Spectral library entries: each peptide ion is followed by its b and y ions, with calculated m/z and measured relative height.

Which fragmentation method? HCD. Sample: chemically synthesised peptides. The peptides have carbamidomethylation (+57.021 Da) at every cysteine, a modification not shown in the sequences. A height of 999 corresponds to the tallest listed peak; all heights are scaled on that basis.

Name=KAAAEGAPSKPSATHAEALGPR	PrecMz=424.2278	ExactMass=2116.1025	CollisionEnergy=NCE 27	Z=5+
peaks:
[175.119 22] <y1>
[236.132 33] <b5^2+>
[257.161 15] <y5^2+>
[264.642 34] <b6^2+>
[271.176 35] <b3>
[272.172 31] <y2>
[329.193 123] <y3>
[342.214 205] <b4>
[402.879 19] <y12^3+>
[425.730 91] <y8^2+>
[442.277 60] <y4>
[445.577 52] <y13^3+>
[471.256 93] <b5>
[474.588 30] <y14^3+>
[476.254 22] <y9^2+>
[506.939 999] <y15^3+>
[511.773 34] <y10^2+>
[513.314 82] <y5>
[528.278 578] <b6>
[530.618 27] <y16^3+>
[535.606 20] <b17^3+>
[549.625 53] <y17^3+>
[555.289 56] <y11^2+>
[559.285 19] <b18^3+>
[599.315 43] <b7>
[603.815 623] <y12^2+>
[642.357 102] <y6>
[667.862 85] <y13^2+>
[702.865 17] <b15^2+>
[711.378 139] <y14^2+>
[713.394 149] <y7>
[759.905 26] <y15^2+>
[850.453 54] <y8>
[951.501 13] <y9>
[1206.623 16] <y12>
//

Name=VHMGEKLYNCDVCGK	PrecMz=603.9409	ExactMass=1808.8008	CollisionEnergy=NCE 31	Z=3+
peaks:
[147.113 196] <y1>
[204.134 262] <y2>
[237.135 999] <b2>
[364.165 390] <y3>
[368.175 205] <b3>
[398.213 33] <b7^2+>
[463.233 209] <y4>
[479.744 42] <b8^2+>
[536.766 78] <b9^2+>
[554.239 65] <b5>
[578.260 137] <y5>
[628.792 106] <y10^2+>
[674.295 97] <b11^2+>
[682.334 57] <b6>
[721.824 384] <y12^2+>
[738.291 245] <y6>
[787.344 932] <y13^2+>
[852.334 321] <y7>
[855.873 44] <y14^2+>
[1015.397 329] <y8>
[1128.481 175] <y9>
//

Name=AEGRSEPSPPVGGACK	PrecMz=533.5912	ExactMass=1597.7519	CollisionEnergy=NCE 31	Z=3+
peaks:
[147.113 63] <y1>
[201.087 29] <b2>
[307.143 23] <y2>
[344.676 101] <y7^2+>
[364.172 72] <b7^2+>
[393.202 999] <y8^2+>
[407.688 48] <b8^2+>
[456.215 93] <b9^2+>
[492.223 148] <y5>
[504.741 30] <b10^2+>
[591.292 93] <y6>
[630.284 136] <b6>
[688.345 460] <y7>
[699.843 36] <y14^2+>
[785.397 164] <y8>
[814.369 498] <b8>
//

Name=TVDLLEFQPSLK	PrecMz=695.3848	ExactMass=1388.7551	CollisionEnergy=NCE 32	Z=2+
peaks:
[147.113 142] <y1>
[201.123 806] <b2>
[260.197 62] <y2>
[316.150 999] <b3>
[347.229 35] <y3>
[429.234 358] <b4>
[444.282 820] <y4>
[481.271 22] <y8^2+>
[537.813 13] <y9^2+>
[542.318 100] <b5>
[572.340 110] <y5>
[671.361 57] <b6>
[719.409 364] <y6>
[818.429 29] <b7>
[848.451 576] <y7>
[946.488 24] <b8>
[961.535 399] <y8>
[1074.619 107] <y9>
[1130.573 19] <b10>
[1189.646 416] <y10>
//

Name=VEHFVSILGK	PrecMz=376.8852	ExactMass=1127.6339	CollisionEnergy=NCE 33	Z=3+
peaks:
[147.113 281] <y1>
[159.113 33] <y3^2+>
[183.592 7] <b3^2+>
[204.134 999] <y2>
[215.655 5] <y4^2+>
[229.118 18] <b2>
[306.661 2] <b5^2+>
[317.218 760] <y3>
[350.177 17] <b6^2+>
[366.177 699] <b3>
[430.302 103] <y4>
[450.769 60] <y8^2+>
[513.246 237] <b4>
[515.290 5] <y9^2+>
[517.334 202] <y5>
[612.314 73] <b5>
[616.403 57] <y6>
[699.346 60] <b6>
[763.471 77] <y7>
[812.430 3] <b7>
//

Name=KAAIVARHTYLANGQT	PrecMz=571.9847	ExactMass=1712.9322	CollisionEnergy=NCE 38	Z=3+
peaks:
[120.066 952] <y1>
[200.139 159] <b2>
[248.124 52] <y2>
[271.176 150] <b3>
[355.737 25] <b7^2+>
[384.261 161] <b4>
[424.267 92] <b8^2+>
[474.791 458] <b9^2+>
[483.329 55] <b5>
[554.366 41] <b6>
[556.322 999] <b10^2+>
[612.864 546] <b11^2+>
[648.383 394] <b12^2+>
[705.404 136] <b13^2+>
[710.467 70] <b7>
[733.915 163] <b14^2+>
[847.526 48] <b8>
[948.574 32] <b9>
[1111.637 47] <b10>
//

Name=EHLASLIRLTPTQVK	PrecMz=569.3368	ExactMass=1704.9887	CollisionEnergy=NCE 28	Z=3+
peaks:
[147.113 107] <y1>
[246.181 59] <y2>
[267.109 373] <b2>
[286.674 6] <y5^2+>
[374.240 8] <y3>
[380.193 157] <b3>
[451.230 17] <b4>
[460.769 8] <b8^2+>
[471.790 19] <y8^2+>
[475.287 5] <y4>
[517.311 9] <b9^2+>
[528.332 28] <y9^2+>
[538.262 4] <b5>
[567.835 46] <b10^2+>
[572.340 104] <y5>
[584.874 58] <y10^2+>
[628.390 251] <y11^2+>
[651.346 5] <b6>
[663.909 727] <y12^2+>
[673.388 19] <y6>
[720.451 999] <y13^2+>
[730.915 36] <b13^2+>
[780.449 16] <b14^2+>
[786.472 11] <y7>
[788.980 7] <y14^2+>
[1134.663 9] <b10>
[1255.773 4] <y11>
//

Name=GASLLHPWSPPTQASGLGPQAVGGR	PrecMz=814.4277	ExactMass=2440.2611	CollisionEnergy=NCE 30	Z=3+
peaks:
[175.119 67] <y1>
[289.162 213] <y3>
[342.693 70] <y7^2+>
[388.230 76] <y4>
[459.267 145] <y5>
[523.775 87] <b10^2+>
[579.325 274] <b6>
[684.379 509] <y7>
[722.373 72] <b14^2+>
[741.400 999] <y8>
[746.897 242] <y16^2+>
[854.484 221] <y9>
[862.457 49] <b8>
[911.506 208] <y10>
[949.489 414] <b9>
[998.538 499] <y11>
[1069.575 214] <y12>
[1395.734 46] <y15>
//